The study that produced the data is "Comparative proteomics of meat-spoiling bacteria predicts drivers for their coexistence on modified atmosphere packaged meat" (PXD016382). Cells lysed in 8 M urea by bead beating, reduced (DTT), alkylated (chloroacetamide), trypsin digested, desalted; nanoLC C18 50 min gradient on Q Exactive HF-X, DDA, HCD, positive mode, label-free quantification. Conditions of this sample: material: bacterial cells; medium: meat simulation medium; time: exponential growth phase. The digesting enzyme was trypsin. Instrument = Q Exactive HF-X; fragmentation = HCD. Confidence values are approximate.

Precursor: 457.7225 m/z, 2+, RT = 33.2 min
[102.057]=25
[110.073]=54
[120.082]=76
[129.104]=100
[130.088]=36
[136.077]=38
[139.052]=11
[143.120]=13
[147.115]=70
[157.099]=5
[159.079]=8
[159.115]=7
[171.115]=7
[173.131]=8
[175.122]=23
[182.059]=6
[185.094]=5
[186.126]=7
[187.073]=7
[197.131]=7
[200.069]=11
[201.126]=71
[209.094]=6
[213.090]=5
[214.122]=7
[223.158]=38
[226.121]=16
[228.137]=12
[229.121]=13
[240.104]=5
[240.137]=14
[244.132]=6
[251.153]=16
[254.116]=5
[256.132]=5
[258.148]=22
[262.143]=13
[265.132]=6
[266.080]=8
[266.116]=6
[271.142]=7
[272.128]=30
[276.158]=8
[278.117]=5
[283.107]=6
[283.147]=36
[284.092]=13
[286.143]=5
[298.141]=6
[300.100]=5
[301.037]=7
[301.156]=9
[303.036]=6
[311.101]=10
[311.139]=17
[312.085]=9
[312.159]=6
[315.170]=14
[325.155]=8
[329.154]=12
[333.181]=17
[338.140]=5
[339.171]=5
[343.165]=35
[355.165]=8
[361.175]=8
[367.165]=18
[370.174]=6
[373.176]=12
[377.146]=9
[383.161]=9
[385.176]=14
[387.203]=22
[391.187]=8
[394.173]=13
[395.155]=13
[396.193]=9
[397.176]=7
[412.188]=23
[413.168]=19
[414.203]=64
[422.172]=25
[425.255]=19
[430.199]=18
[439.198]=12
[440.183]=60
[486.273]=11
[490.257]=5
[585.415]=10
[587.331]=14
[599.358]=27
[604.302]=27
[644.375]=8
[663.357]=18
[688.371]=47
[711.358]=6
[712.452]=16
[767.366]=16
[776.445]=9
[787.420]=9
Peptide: FYNVEDK (99%)
Mods: none; Monoisotopic mass: 913.4181 Da; Error: +13.4 ppm; Precursor neutral mass: 913.430 Da; Stretches of unproven order: none
Ion assignments:
- 147.115: y1 +K
- 262.143: y2 +D
- 391.187: y3 +E
- 490.257: y4 +V
- 604.302: y5 +N
- 767.366: y6 +Y
- 311.139: b2 +FY
- 129.104: y1-18
- 130.088: y1-17
- 244.132: y2-18
- 373.176: y3-18
- 283.147: a2
- 325.155: int. NVE-18
- 343.165: int. NVE
- 102.057: E immonium
- 120.082: F immonium
- 136.077: Y immonium